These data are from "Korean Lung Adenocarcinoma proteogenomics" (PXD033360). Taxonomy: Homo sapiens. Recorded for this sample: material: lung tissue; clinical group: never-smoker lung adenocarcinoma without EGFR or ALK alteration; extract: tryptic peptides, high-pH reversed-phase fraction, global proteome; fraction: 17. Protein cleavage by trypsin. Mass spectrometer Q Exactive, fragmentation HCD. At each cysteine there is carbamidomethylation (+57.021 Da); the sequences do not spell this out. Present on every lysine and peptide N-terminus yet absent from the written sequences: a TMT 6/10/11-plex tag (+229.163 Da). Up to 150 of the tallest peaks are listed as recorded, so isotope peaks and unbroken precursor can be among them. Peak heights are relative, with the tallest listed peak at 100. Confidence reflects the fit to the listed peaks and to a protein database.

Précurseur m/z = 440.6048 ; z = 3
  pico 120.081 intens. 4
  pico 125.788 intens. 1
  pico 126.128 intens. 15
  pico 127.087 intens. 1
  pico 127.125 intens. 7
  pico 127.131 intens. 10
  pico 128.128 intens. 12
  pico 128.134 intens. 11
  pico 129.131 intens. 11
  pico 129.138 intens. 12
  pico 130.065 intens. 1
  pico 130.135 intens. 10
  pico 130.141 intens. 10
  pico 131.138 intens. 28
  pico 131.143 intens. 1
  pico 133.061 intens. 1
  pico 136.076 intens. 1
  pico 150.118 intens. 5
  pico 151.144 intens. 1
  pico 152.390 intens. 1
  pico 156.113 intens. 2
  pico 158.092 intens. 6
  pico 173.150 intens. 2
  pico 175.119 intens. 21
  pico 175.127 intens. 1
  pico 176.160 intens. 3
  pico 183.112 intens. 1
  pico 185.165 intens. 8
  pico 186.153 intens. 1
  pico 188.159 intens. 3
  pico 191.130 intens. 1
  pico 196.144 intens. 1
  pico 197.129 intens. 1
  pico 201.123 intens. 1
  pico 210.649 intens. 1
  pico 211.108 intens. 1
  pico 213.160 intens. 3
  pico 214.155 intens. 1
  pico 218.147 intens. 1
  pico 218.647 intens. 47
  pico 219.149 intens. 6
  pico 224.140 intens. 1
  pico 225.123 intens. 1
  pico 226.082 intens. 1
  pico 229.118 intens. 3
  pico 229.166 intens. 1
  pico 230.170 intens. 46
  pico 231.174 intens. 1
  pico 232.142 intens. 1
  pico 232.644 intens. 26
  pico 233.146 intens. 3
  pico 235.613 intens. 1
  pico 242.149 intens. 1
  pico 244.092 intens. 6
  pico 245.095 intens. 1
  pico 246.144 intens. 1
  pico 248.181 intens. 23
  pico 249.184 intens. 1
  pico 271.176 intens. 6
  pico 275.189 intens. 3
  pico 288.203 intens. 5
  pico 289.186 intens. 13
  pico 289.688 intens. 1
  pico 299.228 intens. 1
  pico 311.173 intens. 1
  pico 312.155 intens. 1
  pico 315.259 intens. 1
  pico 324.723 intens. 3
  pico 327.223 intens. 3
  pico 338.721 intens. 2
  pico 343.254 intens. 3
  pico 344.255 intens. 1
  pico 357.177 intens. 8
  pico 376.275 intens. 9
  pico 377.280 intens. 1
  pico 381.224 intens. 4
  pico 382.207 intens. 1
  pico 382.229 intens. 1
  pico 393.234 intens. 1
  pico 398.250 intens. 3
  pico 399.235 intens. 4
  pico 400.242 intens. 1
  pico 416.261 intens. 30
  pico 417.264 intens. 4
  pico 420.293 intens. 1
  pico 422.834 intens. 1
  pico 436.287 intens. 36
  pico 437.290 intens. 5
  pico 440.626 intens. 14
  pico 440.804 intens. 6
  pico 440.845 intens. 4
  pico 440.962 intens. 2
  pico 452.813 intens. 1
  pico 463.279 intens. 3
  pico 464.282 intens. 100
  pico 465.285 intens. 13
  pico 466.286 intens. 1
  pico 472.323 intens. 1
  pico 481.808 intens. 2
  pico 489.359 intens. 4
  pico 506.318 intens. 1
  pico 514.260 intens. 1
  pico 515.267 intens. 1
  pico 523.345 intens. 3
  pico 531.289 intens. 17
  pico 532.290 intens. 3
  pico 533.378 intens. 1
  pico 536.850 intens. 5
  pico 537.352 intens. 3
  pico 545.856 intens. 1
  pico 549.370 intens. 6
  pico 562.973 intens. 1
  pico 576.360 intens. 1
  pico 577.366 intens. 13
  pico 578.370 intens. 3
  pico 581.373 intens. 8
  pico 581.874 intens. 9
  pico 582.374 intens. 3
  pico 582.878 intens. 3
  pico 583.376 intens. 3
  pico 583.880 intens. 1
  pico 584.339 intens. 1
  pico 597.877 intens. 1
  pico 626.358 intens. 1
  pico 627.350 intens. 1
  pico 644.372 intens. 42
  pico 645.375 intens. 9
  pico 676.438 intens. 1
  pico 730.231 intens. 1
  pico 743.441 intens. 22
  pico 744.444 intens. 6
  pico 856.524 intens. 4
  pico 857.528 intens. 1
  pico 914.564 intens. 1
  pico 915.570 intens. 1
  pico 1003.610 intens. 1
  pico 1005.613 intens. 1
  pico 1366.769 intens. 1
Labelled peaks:
y1	175.12
y2	288.20
y3	416.26
y4	531.29
y5	644.37
y6	743.44
y7	856.52
b1	327.22
b2	464.28
b2^2	232.64
b3	577.37
b3^2	289.19
b4	676.44
b4^2	338.72
y1-17	158.09
y2-17	271.18
y3-18	398.25
y3-17	399.24
y4-17	514.26
y5-18	626.36
y5-17	627.35
a1	299.23
a2	436.29
a3	549.37
int(LV-28)	185.17
int(LD-28)	201.12
int(LV)	213.16
int(QL-28)	214.16
int(LD)	229.12
int(QL)	242.15
int(DQ)	244.09
int(LDQ)	357.18
tag ion	230.17
reporter ion	126.13
reporter ion	127.13
reporter ion	127.13
reporter ion	128.13
reporter ion	128.13
reporter ion	129.13
reporter ion	129.14
reporter ion	130.14
reporter ion	130.14
reporter ion	131.14
reporter ion	131.14
tag ion M+1	231.17
b2^2 M+1	233.15
int(DQ) M+1	245.10
b3^2 M+1	289.69
y3 M+1	417.26
a2 M+1	437.29
b2 M+1	465.29
b2 M+2	466.29
y4 M+1	532.29
b3 M+1	578.37
y5 M+1	645.38
y6 M+1	744.44
y7 M+1	857.53
Suggested sequence: PHLVLDQLR (prob. 99%)
Chemical formula: C57[13C]4H103N16[15N]O15
Calculated mass: 1318.7924 Da
Explained intensity: 73%
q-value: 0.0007
Precursor neutral mass: 1318.793 Da